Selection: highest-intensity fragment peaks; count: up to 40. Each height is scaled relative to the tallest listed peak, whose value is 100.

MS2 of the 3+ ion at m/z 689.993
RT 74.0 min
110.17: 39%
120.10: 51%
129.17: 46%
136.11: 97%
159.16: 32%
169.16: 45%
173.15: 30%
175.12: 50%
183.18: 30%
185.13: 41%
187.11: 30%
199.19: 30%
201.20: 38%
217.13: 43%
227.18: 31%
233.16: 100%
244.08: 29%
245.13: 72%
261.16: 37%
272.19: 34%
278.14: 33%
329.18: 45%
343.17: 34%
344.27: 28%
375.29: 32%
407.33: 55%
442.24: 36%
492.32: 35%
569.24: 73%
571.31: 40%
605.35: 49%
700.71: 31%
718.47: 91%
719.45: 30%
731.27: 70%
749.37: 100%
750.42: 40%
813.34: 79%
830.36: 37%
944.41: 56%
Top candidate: M[+15.9949]IPFVENNYNVC[+57.0215]ELGPR (prob. 0.99)
Monoisotopic mass: 2066.9554 Da | Intensity explained: 41% | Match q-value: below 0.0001 | Order taken from the database: M1-I2, P3-Y9
Assignments: 175.12 is y_1; 272.19 is y_2; 329.18 is y_3; 442.24 is y_4; 571.31 is y_5; 731.27 is y_6; 830.36 is y_7; 944.41 is y_8; 261.16 is b_2; 749.37 is b_12++; 233.16 is a_2; 244.08 is b_2-NH3 or b_4-H2O++; 120.10 is Imm-F; 136.11 is Imm-Y

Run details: The sample is from Salmonella phage SPN3US. Sample details: material: cells; medium: M9CA medium with glucose. Proteins were digested with trypsin. Tandem mass spectra were obtained on Orbitrap Fusion Lumos. Expect fragment mass errors of up to 0.5 m/z.